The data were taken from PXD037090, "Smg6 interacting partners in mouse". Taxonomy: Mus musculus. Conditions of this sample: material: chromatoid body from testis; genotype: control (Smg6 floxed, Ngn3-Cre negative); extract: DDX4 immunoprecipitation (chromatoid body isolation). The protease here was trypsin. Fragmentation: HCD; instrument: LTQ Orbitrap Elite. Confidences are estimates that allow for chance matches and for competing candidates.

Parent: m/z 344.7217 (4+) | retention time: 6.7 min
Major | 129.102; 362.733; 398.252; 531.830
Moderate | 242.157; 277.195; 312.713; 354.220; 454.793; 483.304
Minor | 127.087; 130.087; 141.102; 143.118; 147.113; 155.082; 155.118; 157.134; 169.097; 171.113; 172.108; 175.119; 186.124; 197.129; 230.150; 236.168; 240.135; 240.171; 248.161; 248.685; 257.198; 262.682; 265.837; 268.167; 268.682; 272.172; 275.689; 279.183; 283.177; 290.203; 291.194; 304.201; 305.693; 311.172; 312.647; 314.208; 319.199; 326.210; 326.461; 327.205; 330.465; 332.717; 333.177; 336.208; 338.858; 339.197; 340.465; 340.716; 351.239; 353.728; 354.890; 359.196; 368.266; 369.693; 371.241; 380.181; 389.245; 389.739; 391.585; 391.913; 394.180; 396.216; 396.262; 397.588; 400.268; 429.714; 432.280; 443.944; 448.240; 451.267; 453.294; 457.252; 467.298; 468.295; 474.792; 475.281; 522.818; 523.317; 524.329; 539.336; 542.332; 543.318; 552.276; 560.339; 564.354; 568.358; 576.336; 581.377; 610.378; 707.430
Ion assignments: y1 +R = 175.119, y2 +P = 272.172, y3 +K = 400.268, y5++ +AR = 314.208, y6++ +P = 362.733, y6+++ = 242.157, y7++ +A = 398.252, y7+++ = 265.837, y8++ +L = 454.793, y9++ +G = 483.304, y10++ +P = 531.830, y10+++ = 354.890, y11+++ +K = 397.588, y12++++ +K = 330.465, b2 +GK = 186.124, b5 +KPG = 468.295, b6 +L = 581.377, b6++ = 291.194, b10+++ = 326.210, y5-NH3 = 610.378, y5-NH3++ = 305.693, y6-NH3 = 707.430, y6-NH3++ = 354.220, y7-NH3++ = 389.739, y9-NH3++ = 474.792, y10-NH3++ = 523.317, b2-NH3 = 169.097, b5-NH3 = 451.267, b6-NH3 = 564.354, precursor-NH3++++ = 340.465, int(PG-CO) = 127.087, int(GL-CO) = 143.118, int(PG) = 155.082, int(GL) = 171.113, int(APA) = 240.135, int(KK) = 257.198, int(PGL) = 268.167, int(KPG) = 283.177, int(KPGL) = 396.262, int(PARK) = 453.294, precursor-NH3++++ isotope = 340.716
Likeliest peptide: GKKPGLAPARKPR, confident
PTMs: none
Elemental formula: C61H110N22O14
Precursor mass error: +0.4 ppm
Matched intensity: 63%